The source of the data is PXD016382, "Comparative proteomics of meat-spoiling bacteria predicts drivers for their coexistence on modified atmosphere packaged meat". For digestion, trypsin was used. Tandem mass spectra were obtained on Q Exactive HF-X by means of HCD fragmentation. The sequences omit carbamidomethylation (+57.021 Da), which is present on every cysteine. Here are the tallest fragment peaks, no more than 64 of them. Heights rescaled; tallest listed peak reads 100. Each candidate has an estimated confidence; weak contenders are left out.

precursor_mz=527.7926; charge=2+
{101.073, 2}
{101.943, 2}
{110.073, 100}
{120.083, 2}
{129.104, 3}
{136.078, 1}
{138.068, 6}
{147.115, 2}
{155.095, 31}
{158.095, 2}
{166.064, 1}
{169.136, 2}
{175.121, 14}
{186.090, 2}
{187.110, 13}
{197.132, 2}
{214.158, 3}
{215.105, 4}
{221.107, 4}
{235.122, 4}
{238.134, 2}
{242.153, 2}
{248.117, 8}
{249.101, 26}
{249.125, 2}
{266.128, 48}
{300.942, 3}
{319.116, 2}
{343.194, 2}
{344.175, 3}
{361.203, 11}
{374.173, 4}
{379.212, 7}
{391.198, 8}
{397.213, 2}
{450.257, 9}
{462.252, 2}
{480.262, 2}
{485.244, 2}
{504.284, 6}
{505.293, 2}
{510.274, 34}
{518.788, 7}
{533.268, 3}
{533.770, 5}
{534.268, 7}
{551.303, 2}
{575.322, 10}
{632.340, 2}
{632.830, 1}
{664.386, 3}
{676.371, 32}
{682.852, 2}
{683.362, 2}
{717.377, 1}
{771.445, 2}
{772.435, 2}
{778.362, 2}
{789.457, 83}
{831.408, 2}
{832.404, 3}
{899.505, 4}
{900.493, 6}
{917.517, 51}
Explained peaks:
175.12 → y1
391.20 → y3
504.28 → y4
575.32 → y5
676.37 → y6
789.46 → y7
917.52 → y8
266.13 → b2
379.21 → b3
480.26 → b4
551.30 → b5
664.39 → b6
158.10 → y1-NH3
374.17 → y3-NH3
771.45 → y7-H2O
772.44 → y7-NH3
899.51 → y8-H2O
900.49 → y8-NH3
450.26 → y8-H2O²⁺
248.12 → b2-H2O
249.10 → b2-NH3
361.20 → b3-H2O
462.25 → b4-H2O
534.27 → b5-NH3
238.13 → a2
518.79 → p-H2O²⁺
214.16 → internal QL-CO
242.15 → internal QL
101.07 → immonium Q
110.07 → immonium H
Best hit: HQLTAISER (99%)
PTMs: none
Chemical formula: C44H75N15O15
Calculated monoisotopic mass: 1053.5567 Da
Precursor error: +13.2 ppm
Share of listed intensity explained: 75%
Bonds covered: 7 of 8
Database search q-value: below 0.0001
Precursor neutral mass: 1053.571 Da